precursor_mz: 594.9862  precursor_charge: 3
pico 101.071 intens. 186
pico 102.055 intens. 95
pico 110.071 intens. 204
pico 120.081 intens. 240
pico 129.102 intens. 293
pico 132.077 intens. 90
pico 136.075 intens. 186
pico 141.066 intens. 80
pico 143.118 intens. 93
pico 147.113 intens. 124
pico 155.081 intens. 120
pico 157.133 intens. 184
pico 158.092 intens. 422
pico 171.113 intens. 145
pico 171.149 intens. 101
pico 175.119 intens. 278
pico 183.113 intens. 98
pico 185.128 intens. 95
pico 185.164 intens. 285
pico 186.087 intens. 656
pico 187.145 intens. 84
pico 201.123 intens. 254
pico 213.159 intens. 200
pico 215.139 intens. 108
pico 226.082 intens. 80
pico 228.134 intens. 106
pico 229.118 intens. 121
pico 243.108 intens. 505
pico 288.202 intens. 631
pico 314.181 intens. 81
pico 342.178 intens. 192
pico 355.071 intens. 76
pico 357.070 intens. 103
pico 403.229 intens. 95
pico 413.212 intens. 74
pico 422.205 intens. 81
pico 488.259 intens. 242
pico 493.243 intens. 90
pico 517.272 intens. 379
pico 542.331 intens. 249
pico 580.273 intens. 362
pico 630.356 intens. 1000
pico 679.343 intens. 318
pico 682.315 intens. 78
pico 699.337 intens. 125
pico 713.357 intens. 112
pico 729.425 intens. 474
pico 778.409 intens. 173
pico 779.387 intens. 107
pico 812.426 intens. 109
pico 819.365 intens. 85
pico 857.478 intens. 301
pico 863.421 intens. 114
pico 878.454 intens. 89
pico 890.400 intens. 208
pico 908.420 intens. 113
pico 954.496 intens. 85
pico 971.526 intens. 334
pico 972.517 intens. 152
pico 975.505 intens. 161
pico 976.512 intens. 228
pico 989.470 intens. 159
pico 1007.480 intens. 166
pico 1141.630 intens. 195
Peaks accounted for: [(175.119, "y1"), (288.202, "y2"), (403.229, "y3"), (517.272, "y4"), (630.356, "y5"), (729.425, "y6"), (857.478, "y7"), (971.526, "y8"), (1141.630, "y10"), (186.087, "b2"), (243.108, "b3"), (342.178, "b4"), (699.337, "b8"), (812.426, "b9"), (954.496, "y8-NH3"), (226.082, "b3-NH3"), (682.315, "b8-NH3"), (158.092, "a2"), (314.181, "a4"), (143.118, "int(GL-CO)"), (171.113, "int(GL)"), (183.113, "int(VT-H2O)"), (185.164, "int(VI-CO)"), (201.123, "int(VT)"), (213.159, "int(VI)"), (228.134, "int(LN)"), (413.212, "int(QGLN)"), (101.071, "imm Q")]
ID: NAGVTAQGLNQVINDIR [99%]
Modified residues: none
Molecular formula: C74H127N25O26
Monoisotopic mass: 1781.9384 Da
Error: -0.9 ppm
Share of listed intensity explained: 58%
Bonds covered: 13 of 16
Another precursor seems to contribute: EVDAGHEVAVVVSAMSGK (3+, m/z 595.63): y1 147.113, b2 229.118, y4 422.205, y5 493.243, y6 580.273, y7 679.343, y8 778.409, b10 1007.480

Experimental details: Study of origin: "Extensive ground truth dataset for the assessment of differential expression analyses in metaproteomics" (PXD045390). The digesting enzyme was trypsin. Fragment spectra were generated by HCD and measured on Orbitrap Exploris 480.